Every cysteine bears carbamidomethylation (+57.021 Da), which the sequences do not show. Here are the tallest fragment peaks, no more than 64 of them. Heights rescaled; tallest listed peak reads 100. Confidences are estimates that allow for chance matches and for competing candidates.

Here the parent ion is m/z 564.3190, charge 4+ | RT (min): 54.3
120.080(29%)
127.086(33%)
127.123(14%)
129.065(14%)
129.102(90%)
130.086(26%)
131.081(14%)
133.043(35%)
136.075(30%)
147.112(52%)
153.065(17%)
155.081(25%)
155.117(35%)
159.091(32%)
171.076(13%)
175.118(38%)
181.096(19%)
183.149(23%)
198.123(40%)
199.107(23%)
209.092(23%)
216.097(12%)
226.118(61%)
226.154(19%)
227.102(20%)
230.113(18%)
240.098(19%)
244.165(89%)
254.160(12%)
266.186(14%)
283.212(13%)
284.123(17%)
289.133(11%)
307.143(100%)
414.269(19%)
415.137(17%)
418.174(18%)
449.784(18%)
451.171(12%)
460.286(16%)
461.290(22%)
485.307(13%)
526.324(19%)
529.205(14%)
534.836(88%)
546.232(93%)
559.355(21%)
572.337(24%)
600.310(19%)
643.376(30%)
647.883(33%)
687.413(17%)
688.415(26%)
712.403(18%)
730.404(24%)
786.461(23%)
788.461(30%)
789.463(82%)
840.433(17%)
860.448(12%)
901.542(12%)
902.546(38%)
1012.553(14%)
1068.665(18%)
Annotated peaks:
147.112: y1+ +K
244.165: y2+ +P
414.269: y4+ +GL
485.307: y5+ +A
572.337: y6+ +S
643.376: y7+ +A
730.404: y8+ +S
155.117: b1+ +(+26.02)-K
283.212: b2+ +K
449.784: b8++
1068.665: b10+ +LG
534.836: b10++
647.883: b12++ +PE
712.403: b13++ +E
129.102: y1-H2O+
130.086: y1-NH3+
226.154: y2-H2O+
266.186: b2-NH3+
526.324: b10-NH3++
127.123: a1+
216.097: SAG internal
230.113: ASA internal
284.123: GPE internal
Peptide: (+26.02)-KKPRPPPALGPEETSASAGLPK
Conf.: 0.90
Modifications: an acetaldehyde adduct on the N-terminus
Monoisotopic mass: 2253.2481 Da
Error: -0.5 ppm
Matched intensity: 38%
Backbone bonds with an ion: 13 of 21
Source protein: Protein SET (SET, Q01105)
Position in protein: 14-35
Organism: Homo sapiens
Neutral mass: 2253.247 Da
Residues the ladder does not order: P3-A8, L9-G10, P11-E12, G19-L20

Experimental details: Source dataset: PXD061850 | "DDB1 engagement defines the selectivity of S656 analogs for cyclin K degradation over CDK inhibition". In terms of species, the sample is from Homo sapiens. Sample details: strain: OCI-AML5; material: cells. Proteolysis was carried out with trypsin. The spectra come from Q Exactive HF, and fragmentation was by HCD.